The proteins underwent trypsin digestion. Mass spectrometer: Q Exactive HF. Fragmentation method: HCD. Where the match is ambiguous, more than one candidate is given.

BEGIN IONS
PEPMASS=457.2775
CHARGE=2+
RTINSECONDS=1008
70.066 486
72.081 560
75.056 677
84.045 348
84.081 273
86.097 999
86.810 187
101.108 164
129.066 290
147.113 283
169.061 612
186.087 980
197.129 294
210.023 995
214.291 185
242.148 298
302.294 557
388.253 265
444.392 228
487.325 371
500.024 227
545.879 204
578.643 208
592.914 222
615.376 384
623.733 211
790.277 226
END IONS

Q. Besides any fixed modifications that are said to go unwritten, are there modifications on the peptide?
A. No, none.

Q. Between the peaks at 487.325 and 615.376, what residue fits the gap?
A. Peak-to-peak difference 128.051; matches glutamine (Q), residue mass 128.059.

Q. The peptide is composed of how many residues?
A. The peptide has 9 residues.

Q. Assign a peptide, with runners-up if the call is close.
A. GQIQVAAVK
Confidence: confident
Close rivals: -

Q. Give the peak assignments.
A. y1 = 147.113, y4 = 388.253, y5 = 487.325, y6 = 615.376, b2 = 186.087, b2-NH3 = 169.061, internal QI = 242.148, Imm-V = 72.081, Imm-Q-NH3 = 84.045, Imm-K-NH3 = 84.081, Imm-L/I = 86.097, Imm-K = 101.108

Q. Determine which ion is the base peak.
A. Identity of m/z 86.097: Imm-L/I - the immonium ion of leucine or isoleucine.